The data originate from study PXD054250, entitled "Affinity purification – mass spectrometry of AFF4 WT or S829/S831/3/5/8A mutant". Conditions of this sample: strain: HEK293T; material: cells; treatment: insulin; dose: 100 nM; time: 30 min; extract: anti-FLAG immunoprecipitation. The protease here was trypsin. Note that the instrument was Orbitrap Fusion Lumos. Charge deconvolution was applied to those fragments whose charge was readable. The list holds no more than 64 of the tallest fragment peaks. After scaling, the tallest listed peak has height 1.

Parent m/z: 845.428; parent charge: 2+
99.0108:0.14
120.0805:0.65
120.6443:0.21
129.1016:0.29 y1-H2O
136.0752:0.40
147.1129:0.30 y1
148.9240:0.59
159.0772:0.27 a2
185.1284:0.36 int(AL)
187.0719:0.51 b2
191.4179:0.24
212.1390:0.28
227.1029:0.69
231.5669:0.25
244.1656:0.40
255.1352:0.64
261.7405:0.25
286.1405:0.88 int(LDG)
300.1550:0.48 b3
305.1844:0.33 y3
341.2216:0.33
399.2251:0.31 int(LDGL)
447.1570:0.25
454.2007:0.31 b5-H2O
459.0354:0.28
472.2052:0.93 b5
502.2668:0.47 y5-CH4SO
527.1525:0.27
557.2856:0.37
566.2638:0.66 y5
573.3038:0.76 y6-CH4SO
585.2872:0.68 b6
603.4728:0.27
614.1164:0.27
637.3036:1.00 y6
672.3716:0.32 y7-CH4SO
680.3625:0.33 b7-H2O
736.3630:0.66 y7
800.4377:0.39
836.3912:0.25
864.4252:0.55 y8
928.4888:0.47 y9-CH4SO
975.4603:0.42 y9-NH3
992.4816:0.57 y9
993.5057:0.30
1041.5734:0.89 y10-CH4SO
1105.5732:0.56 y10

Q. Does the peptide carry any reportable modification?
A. Yes. Modification list: oxidation on M13.

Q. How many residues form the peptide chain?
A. 16 residues.

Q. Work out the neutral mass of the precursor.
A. (m/z − 1.00728) × 2 = 1688.841 Da.

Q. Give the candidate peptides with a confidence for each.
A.
1. DALDGLLQQVANM(+15.99)SAK | 0.99

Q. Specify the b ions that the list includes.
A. b2, b3, b5 and b6.

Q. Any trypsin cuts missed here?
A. Count: 0.

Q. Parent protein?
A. RNA polymerase II elongation factor ELL (ELL, P55199), residues 240 to 255.

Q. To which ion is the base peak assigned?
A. mz=637.3036; ion=y6; description=the last 6 residues (ANMSAK), charge 1+